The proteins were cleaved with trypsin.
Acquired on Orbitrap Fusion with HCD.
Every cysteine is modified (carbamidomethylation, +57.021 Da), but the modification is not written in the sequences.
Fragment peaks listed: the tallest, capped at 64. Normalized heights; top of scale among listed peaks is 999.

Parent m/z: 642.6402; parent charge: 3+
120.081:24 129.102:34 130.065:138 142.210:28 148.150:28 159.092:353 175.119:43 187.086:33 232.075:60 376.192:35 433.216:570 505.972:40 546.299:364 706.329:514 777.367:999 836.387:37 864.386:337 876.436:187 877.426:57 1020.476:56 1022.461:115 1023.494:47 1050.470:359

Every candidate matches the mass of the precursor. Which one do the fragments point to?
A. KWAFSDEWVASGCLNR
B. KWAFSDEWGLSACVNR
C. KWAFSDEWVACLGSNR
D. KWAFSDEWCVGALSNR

Answer: C
Ion matches (b and y): 6 for A, 5 for B, 9 for C and 5 for D.

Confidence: 99%
Annotation:
ion	m/z
F immonium	120.081
W immonium	159.092
y1	175.119
int. AC	232.075
y3	376.192
y4	433.216
y5	546.299
y6	706.329
y7	777.367
b7	864.386
y8	876.436
b8	1050.470